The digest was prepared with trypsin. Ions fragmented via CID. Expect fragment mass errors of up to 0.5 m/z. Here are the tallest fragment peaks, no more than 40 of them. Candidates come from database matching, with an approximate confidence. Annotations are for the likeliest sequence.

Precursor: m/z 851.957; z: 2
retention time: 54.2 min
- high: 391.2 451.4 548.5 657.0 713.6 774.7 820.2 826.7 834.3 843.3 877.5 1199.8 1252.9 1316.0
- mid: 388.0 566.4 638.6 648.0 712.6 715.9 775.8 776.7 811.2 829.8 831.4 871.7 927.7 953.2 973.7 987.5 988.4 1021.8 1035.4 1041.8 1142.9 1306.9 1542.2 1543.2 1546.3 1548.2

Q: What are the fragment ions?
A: 451.4 = y1 | 566.4 = y2 | 713.6 = y3 | 826.7 = y4 | 927.7 = y5 | 1041.8 = y6 | 1142.9 = y7 | 1199.8 = y8 | 657.0 = y9²⁺ | 391.2 = b3 | 877.5 = b8 | 1252.9 = b11 | 548.5 = y2-H2O | 973.7 = b9-NH3 | 843.3 = precursor-H2O²⁺

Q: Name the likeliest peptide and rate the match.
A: YNILGTNTIM[Oxidation]DK[TMTpro]
Probability: 99%

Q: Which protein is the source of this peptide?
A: Heterogeneous nuclear ribonucleoprotein U (HNRNPU, Q00839), residues 525 to 536.